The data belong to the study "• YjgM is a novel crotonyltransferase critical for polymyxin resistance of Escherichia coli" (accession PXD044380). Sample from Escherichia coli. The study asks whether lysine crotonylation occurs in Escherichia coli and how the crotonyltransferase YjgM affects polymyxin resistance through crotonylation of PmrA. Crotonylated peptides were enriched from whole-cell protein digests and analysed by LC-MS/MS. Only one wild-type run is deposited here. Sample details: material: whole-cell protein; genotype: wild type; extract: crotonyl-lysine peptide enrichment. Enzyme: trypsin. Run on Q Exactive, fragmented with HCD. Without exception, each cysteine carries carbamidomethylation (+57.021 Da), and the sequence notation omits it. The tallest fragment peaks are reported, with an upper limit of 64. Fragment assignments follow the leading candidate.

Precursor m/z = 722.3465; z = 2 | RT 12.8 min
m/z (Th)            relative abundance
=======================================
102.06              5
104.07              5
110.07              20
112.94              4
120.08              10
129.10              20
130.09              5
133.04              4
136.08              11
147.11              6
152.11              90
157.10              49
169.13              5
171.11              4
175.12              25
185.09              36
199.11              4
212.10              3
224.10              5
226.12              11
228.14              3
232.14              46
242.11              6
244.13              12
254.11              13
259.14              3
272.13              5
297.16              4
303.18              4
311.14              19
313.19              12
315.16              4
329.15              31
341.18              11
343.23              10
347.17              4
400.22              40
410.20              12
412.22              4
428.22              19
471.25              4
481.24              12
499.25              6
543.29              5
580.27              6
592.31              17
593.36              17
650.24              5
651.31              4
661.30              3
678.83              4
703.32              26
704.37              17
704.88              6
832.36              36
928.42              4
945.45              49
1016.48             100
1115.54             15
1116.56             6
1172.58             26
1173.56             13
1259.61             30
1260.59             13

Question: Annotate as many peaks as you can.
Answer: 102.06 -> imm. E | 133.04 -> imm. C(cam) | 157.10 -> a2 | 171.11 -> int. VA | 175.12 -> y1 | 185.09 -> b2 | 224.10 -> int. PSG-H2O | 228.14 -> int. GVA | 232.14 -> y2 | 242.11 -> int. PSG | 244.13 -> a3 | 254.11 -> b3-H2O | 272.13 -> b3 | 311.14 -> b4-H2O | 315.16 -> int. SGVA | 329.15 -> b4 | 341.18 -> int. PSGV | 347.17 -> y3 | 400.22 -> a5 | 410.20 -> b5-H2O | 412.22 -> int. PSGVA | 428.22 -> b5 | 481.24 -> b6-H2O | 499.25 -> b6 | 543.29 -> y4 | 678.83 -> y12++ | 703.32 -> y5 | 832.36 -> y6 | 928.42 -> y7-NH3 | 945.45 -> y7 | 1016.48 -> y8 | 1115.54 -> y9 | 1172.58 -> y10 | 1259.61 -> y11

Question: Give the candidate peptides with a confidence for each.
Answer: SPSGVALECK(+68.03)DGR
How sure: 0.99